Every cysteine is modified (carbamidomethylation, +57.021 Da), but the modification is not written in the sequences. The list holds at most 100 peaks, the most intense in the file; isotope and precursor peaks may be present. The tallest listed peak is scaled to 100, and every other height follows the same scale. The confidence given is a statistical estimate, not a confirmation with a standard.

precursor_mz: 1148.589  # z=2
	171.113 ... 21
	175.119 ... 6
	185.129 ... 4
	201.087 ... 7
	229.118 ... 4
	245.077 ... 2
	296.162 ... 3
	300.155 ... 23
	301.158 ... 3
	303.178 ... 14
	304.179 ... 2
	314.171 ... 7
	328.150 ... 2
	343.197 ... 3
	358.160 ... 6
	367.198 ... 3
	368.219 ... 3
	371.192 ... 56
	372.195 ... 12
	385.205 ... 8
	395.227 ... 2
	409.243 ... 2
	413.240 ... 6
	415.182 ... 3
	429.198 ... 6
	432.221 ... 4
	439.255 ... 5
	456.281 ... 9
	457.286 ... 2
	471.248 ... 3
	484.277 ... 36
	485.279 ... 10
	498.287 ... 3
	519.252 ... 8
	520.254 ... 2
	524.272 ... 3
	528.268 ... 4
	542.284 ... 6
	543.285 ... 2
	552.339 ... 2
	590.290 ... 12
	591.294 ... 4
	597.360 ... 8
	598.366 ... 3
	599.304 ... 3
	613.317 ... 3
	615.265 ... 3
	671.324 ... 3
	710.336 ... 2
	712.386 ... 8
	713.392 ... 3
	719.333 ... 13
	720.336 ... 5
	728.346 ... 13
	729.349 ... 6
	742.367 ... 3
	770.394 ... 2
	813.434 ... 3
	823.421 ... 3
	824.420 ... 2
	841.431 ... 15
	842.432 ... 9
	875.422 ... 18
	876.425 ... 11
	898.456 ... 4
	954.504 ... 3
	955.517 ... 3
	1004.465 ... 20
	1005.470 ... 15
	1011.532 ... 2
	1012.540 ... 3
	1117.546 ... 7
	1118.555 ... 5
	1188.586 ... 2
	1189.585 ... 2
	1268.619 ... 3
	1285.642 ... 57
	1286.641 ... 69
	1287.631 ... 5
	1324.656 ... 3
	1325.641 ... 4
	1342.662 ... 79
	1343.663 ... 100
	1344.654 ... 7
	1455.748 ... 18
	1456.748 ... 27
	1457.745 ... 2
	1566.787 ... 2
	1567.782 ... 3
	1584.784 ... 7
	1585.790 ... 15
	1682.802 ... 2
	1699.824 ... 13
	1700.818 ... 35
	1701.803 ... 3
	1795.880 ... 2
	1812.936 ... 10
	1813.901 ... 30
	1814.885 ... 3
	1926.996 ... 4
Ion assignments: y1 175.119 | y2 303.178 | y3 432.221 | y4 519.252 | y5 590.290 | y6 719.333 | y8 875.422 | y9 1004.465 | y10 1117.546 | y11 1188.586 | y12 1285.642 | y13 1342.662 | y14 1455.748 | y15 1584.784 | y16 1699.824 | b2 171.113 | b3 300.155 | b4 371.192 | b5 484.277 | b6 597.360 | b7 712.386 | b8 841.431 | b10 1011.532 | y12-17 1268.619 | y13-18 1324.656 | y13-17 1325.641 | y15-18 1566.787 | y16-17 1682.802 | y17-17 1795.880 | b8-18 823.421 | a4 343.197 | a5 456.281 | a8 813.434 | internal-AI 185.129 | internal-EA 201.087 | internal-VE 229.118 | internal-DE 245.077 | internal-EAI-18 296.162 | internal-EAI 314.171 | internal-IDE 358.160 | internal-VEAI 413.240 | internal-DELG 415.182 | internal-IIDE 471.248 | b3 13C 301.158 | y2 13C 304.179 | b4 13C 372.195 | a5 13C 457.286 | b5 13C 485.279 | y4 13C 520.254 | y5 13C 591.294 | b6 13C 598.366 | b7 13C 713.392 | y6 13C 720.336 | b8-18 13C 824.420 | b8 13C 842.432 | y8 13C 876.425 | y9 13C 1005.470 | b10 13C 1012.540 | y10 13C 1118.555 | y11 13C 1189.585 | y12 13C 1286.641 | y13 13C 1343.663 | y14 13C 1456.748 | y14 13C2 1457.745 | y15-18 13C 1567.782
Candidate: AVEAIIDELGPAIEGVEASEQR, probability 99%
Modified residues: none | Monoisotopic mass: 2295.1594 Da | Share of listed intensity explained: 79% | Bonds covered: 19 of 21 | Source protein: Phosphopyruvate hydratase (eno, A0ACD4B373) | Measured neutral mass: 2295.163 Da | Residues the ladder does not order: A1-V2, G15-V16

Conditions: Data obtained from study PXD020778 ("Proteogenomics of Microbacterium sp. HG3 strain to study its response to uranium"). The sample derives from Microbacterium sp. The sample: strain: HG3. enzyme=trypsin. Which instrument? Q Exactive HF.